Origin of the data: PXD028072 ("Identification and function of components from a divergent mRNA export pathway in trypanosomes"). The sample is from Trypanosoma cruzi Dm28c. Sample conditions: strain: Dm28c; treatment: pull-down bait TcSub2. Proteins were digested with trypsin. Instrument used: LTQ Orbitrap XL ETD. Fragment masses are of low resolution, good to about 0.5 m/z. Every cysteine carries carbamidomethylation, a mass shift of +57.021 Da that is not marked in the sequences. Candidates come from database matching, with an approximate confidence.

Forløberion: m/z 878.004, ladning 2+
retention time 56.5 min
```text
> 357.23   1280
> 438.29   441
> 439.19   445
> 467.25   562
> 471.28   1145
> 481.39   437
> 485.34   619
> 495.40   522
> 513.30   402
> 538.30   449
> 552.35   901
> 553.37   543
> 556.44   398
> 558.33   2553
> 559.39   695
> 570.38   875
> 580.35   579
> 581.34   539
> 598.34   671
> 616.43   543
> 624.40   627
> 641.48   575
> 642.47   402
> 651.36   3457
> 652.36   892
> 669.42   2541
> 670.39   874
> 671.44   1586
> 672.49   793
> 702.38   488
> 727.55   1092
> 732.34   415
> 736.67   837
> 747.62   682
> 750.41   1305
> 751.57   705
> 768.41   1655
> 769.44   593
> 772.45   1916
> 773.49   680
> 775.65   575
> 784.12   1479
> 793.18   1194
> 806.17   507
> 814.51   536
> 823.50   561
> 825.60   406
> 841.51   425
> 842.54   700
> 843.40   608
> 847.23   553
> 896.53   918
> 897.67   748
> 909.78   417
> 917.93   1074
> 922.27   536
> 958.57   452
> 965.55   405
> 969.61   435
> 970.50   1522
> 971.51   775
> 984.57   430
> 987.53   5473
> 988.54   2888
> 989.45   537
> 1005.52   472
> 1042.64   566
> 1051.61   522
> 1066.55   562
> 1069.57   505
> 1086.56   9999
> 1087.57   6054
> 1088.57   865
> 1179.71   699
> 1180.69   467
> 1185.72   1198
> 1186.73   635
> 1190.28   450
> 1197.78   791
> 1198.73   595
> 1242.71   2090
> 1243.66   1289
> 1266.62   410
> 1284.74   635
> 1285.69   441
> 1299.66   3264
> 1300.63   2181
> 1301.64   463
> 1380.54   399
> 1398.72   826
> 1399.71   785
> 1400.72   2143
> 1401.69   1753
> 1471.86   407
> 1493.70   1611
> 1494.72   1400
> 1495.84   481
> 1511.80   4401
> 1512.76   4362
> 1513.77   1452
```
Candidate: VALATGGVVQSTLSNIPK (99%)
Modifications: none
Intensity explained: 78%
Backbone bonds with an ion: 15 of 17
Organism: Trypanosoma cruzi
Measured neutral mass: 1753.993 Da
Stretches of unproven order: V1-A2, P17-K18
Peaks accounted for: y3 (357.23); b5-H2O (438.29); y4 (471.28); b6-H2O (495.40); b6 (513.30); b7-H2O (552.35); y5 (558.33); y5 isotope (559.39); b7 (570.38); b8-H2O (651.36); b8-H2O isotope (652.36); b8 (669.42); b8 isotope (670.39); y6 (671.44); y6 isotope (672.49); y15-H2O++ (727.55); y15++ (736.67); b9-H2O (750.41); b9-H2O isotope (751.57); b9 (768.41); b9 isotope (769.44); y7 (772.45); y7 isotope (773.49); y16-H2O++ (784.12); y16++ (793.18); y8-H2O (841.51); y8-NH3 (842.54); b10 (896.53); b11-H2O (965.55); y9-H2O (969.61); y9-NH3 (970.50); y9-NH3 isotope (971.51); y9 (987.53); y9 isotope (988.54); b12-H2O (1066.55); y10-NH3 (1069.57); y10 (1086.56); y10 isotope (1087.57); b13-H2O (1179.71); y11 (1185.72); y11 isotope (1186.73); b13 (1197.78); b13 isotope (1198.73); y12 (1242.71); y12 isotope (1243.66); b14-H2O (1266.62); b14 (1284.74); b14 isotope (1285.69); y13 (1299.66); y13 isotope (1300.63); b15 (1398.72); b15 isotope (1399.71); y14 (1400.72); y14 isotope (1401.69); y15 (1471.86); b16 (1511.80); b16 isotope (1512.76)